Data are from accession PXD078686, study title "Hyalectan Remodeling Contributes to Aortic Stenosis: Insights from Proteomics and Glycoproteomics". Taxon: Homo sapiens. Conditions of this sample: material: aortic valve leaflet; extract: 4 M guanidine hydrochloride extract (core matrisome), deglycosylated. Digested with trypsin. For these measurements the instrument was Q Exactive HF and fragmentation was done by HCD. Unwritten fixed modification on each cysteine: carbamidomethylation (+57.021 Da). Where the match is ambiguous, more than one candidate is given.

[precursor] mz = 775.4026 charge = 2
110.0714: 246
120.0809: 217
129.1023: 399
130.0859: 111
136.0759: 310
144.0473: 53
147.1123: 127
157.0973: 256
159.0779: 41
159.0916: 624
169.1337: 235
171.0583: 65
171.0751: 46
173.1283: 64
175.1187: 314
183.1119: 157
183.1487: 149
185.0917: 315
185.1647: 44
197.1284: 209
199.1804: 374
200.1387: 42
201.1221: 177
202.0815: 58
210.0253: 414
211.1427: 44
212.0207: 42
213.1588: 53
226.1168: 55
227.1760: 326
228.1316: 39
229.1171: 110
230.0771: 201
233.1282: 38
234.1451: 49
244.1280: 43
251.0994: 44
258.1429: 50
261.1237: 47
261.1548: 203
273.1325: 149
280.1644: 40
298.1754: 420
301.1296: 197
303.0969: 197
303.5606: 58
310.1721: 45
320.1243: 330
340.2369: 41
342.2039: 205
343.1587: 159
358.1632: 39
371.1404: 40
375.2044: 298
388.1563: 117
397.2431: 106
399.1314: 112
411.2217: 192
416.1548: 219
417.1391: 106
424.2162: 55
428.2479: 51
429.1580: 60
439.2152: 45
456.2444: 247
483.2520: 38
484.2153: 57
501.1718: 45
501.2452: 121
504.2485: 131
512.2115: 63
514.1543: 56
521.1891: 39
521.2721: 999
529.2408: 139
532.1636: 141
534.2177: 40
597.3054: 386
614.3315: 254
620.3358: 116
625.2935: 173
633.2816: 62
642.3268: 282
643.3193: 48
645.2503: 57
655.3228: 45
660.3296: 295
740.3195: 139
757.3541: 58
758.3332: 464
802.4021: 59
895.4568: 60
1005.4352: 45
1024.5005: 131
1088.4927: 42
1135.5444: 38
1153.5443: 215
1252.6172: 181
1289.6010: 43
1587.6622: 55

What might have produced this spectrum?
SPIVEEFQVPYNK
Conf.: 99%

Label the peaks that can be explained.
147.11 y1, 261.15 y2, 424.22 y3, 521.27 y4, 620.34 y5, 895.46 y7, 1024.50 y8, 1153.54 y9, 1252.62 y10, 185.09 b2, 298.18 b3, 397.24 b4, 655.32 b6, 802.40 b7, 129.10 y1-H2O, 130.09 y1-NH3, 244.13 y2-NH3, 504.25 y4-NH3, 1135.54 y9-H2O, 280.16 b3-H2O, 157.10 a2, 342.20 int. IVE, 375.20 int. FQV, 534.22 int. EEFQ, 120.08 F immonium, 136.08 Y immonium

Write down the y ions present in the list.
y1, y2, y3, y4, y5, y7, y8, y9 and y10.

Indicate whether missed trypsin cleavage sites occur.
No.

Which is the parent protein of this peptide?
Complement C1s subcomponent (C1S, P09871), residues 93 to 105.

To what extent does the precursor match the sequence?
Error in ppm: +5.3 (calculated m/z 775.3985).